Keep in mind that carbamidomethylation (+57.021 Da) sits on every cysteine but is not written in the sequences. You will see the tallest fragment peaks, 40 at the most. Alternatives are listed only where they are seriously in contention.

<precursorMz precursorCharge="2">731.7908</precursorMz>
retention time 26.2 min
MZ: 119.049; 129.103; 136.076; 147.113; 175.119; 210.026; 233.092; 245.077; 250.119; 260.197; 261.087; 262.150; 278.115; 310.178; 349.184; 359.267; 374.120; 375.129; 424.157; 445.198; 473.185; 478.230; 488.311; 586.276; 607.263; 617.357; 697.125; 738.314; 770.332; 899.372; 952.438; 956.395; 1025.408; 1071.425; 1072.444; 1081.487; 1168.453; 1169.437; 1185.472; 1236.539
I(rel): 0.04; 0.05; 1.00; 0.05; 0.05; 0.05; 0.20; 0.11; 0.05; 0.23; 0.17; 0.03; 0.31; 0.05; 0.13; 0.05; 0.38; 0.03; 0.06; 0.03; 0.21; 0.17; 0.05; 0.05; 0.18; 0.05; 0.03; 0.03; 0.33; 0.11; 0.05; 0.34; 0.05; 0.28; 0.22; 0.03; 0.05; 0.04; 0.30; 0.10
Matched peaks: 175.119: y1 +R; 262.150: y2 +S; 349.184: y3 +S; 478.230: y4 +E; 607.263: y5 +E; 770.332: y6 +Y; 899.372: y7 +E; 956.395: y8 +G; 1071.425: y9 +N(deam); 1185.472: y10 +N; 278.115: b2 +YN; 1168.453: y10-NH3; 261.087: b2-NH3; 375.129: b3-NH3; 250.119: a2; 136.076: Y immonium
Ranked matches: {"YNNN(deam)GEYEESSR": "99%"}
PTMs: deamidation on N4
Precursor error: +1.8 ppm
Intensity explained: 61%
Protein's organism: Homo sapiens

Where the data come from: Sample organism: Homo sapiens. Recorded for this sample: strain: MCF7; material: cell line. enzyme=trypsin. Fragmented by HCD.